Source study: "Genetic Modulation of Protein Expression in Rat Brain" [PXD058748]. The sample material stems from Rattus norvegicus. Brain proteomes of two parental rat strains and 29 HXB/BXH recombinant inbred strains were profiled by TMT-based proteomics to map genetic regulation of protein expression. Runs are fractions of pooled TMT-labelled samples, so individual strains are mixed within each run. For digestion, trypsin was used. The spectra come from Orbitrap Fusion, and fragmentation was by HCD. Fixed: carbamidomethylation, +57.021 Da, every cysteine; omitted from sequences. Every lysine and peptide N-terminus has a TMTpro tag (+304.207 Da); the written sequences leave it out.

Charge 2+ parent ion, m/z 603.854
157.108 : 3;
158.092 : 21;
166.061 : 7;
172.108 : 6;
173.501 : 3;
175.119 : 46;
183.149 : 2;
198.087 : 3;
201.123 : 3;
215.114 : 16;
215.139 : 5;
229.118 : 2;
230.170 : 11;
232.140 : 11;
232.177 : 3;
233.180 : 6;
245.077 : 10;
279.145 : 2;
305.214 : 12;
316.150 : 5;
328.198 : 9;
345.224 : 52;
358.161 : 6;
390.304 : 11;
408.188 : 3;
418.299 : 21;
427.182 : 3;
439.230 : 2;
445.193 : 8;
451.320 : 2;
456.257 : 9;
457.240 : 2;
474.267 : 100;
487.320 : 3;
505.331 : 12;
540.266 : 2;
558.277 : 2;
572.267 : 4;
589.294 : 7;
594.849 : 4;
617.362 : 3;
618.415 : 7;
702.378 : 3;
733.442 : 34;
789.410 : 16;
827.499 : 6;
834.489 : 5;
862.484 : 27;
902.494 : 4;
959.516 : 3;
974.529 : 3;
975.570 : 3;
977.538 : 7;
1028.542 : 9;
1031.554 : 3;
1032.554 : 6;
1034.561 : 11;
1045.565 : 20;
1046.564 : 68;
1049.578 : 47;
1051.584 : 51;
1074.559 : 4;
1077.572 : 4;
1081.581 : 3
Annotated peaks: {"y1-H2O": 157.108, "y1-NH3": 158.092, "y1": 175.119, "internal SL": 201.123, "y2-NH3": 215.114, "internal LD": 229.118, "y2": 232.140, "internal DE": 245.077, "cleaved tag": 305.214, "internal SLD": 316.150, "y3-NH3": 328.198, "y3": 345.224, "internal LDE": 358.161, "a1": 390.304, "b1": 418.299, "internal SLDE": 445.193, "y4-H2O": 456.257, "y4-NH3": 457.240, "y4": 474.267, "b2-H2O": 487.320, "b2": 505.331, "y5-NH3": 572.267, "y5": 589.294, "prec-H2O^2": 594.849, "b3": 618.415, "y6": 702.378, "b4": 733.442, "y7": 789.410, "a5": 834.489, "b5": 862.484, "b6": 975.570}
Possible sequences:
1. LSLDELGR, probability 99%
Monoisotopic mass: 1205.6940 Da; Matched intensity: 60%; Cleavages seen: 7 of 7; Protein: Sodium/potassium-transporting ATPase subunit alpha-2 (Atp1a2, P06686); Precursor neutral mass: 1205.693 Da